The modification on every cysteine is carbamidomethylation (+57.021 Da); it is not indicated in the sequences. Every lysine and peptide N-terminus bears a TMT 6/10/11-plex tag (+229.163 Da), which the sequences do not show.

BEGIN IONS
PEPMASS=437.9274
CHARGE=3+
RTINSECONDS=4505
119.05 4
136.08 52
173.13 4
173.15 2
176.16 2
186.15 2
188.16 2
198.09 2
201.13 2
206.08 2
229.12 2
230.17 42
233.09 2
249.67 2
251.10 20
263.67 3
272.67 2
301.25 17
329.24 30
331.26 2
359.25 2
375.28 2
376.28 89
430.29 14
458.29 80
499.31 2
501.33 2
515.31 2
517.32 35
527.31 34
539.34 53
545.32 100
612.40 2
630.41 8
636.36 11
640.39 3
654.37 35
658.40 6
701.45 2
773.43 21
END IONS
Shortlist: {"VESIDYK": "99%"}
Mods: only the fixed ones
Chemical formula: C54[13C]8H100N10[15N]2O18
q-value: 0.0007
Measured neutral mass: 1310.760 Da
Order not shown by the fragments: none
Annotated peaks:
imm Y 136.08
int SI-CO 173.13
int SI 201.13
int ID 229.12
intact tag 230.17
a1+ 301.25
b1+ 329.24
y1-NH3+ 359.25
y1+ 376.28
a2+ 430.29
b2+ 458.29
a3+ 517.32
b3-H2O+ 527.31
y2+ 539.34
b3+ 545.32
a4+ 630.41
y3-H2O+ 636.36
b4-H2O+ 640.39
y3+ 654.37
b4+ 658.40
b5+ 773.43

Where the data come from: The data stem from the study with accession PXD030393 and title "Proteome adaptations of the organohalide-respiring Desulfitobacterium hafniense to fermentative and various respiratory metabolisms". organism=Desulfitobacterium hafniense DCB-2. Experimental condition: strain: DCB-2; material: cells; extract: OFF-Gel peptide fraction; fraction: 02. Cleaved with trypsin. Fragment spectra were generated by HCD and measured on Orbitrap Fusion Lumos.